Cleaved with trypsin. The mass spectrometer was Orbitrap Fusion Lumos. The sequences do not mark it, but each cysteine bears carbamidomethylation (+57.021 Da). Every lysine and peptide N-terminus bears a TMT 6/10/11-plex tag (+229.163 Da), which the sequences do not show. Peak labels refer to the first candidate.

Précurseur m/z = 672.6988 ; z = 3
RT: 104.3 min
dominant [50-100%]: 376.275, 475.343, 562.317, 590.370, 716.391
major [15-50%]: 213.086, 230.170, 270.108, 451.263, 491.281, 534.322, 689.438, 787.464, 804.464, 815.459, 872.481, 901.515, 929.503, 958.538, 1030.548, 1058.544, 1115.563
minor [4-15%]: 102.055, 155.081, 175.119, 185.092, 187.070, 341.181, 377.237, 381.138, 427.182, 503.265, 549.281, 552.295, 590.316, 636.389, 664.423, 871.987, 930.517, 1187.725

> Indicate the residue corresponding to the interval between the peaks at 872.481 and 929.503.
Between the peaks lies a gap of 57.022, matching glycine (G), for which the residue mass is 57.021.

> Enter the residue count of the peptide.
16 residues in total.

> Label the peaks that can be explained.
376.275 -> y1, 475.343 -> y2, 590.370 -> y3, 689.438 -> y4, 804.464 -> y5, 901.515 -> y6, 451.263 -> y6++, 958.538 -> y7, 377.237 -> b1, 491.281 -> b2, 562.317 -> b3, 716.391 -> b5, 815.459 -> b6, 872.481 -> b7, 929.503 -> b8, 1058.544 -> b9, 1115.563 -> b10, 534.322 -> a3, 787.464 -> a6, 1030.548 -> a9, 155.081 -> int PG, 185.092 -> int PD-CO, 187.070 -> int GE, 213.086 -> int PD, 270.108 -> int GPD, 427.182 -> int PDVD, 102.055 -> E immonium, 230.170 -> cleaved tag

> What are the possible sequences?
FNAPGVGGEGPDVDVK
Match probability: 99%

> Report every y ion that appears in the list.
y1, y2, y3, y4, y5, y6 and y7.